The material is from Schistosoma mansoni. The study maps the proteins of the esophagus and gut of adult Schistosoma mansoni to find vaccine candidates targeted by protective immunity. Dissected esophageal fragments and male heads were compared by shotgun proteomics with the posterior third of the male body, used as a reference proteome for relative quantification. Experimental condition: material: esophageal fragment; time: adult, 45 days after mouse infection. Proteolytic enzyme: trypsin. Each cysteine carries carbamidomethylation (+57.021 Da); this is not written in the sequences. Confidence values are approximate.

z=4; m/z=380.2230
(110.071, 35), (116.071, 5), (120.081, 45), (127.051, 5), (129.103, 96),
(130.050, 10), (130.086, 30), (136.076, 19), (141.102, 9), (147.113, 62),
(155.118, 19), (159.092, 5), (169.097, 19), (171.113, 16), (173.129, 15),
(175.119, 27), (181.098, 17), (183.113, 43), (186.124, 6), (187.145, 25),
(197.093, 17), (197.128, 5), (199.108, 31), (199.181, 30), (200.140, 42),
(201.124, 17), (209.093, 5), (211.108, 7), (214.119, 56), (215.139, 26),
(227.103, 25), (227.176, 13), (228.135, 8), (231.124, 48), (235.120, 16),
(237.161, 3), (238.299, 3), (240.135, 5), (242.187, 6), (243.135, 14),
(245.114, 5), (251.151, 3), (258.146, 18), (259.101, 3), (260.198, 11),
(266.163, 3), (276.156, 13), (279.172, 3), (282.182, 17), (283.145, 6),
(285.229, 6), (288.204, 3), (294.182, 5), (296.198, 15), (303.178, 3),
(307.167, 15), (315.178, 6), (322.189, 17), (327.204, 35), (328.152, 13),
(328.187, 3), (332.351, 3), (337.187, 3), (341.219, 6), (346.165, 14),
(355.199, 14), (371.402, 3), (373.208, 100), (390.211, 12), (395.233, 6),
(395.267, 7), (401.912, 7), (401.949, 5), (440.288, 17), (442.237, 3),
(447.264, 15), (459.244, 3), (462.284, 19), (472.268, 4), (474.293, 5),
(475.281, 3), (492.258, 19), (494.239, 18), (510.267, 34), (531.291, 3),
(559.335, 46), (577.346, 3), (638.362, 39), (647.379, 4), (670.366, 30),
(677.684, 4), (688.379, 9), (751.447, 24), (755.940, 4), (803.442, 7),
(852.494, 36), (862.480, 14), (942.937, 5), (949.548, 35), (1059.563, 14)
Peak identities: 147.113: y(1) +K, 276.156: y(2) +E, 373.208: y(3) +P, 510.267: y(4) +H, 638.362: y(5) +K, 751.447: y(6) +I, 251.151: y(6) 3+, 852.494: y(7) +T, 949.548: y(8) +P, 475.281: y(8) 2+, 214.119: b(2) +VN, 327.204: b(3) +L, 440.288: b(4) +L, 129.103: y(1)-H2O, 130.086: y(1)-NH3, 258.146: y(2)-H2O, 355.199: y(3)-H2O, 492.258: y(4)-H2O, 531.291: y(9)-NH3 2+, 197.093: b(2)-NH3, 186.124: a(2), 328.152: internal EPT, 341.219: internal NLL, 577.346: internal PTIKH, 110.071: H immonium
Suggested sequence: VNLLEPTIKHPEK
Estimated confidence: very strong
Modified residues: none
Chemical formula: C69H116N18O20
Precursor error: +1.0 ppm
Share of listed intensity explained: 43%
Bond coverage: 11 of 12
Stretches of unproven order: V1-N2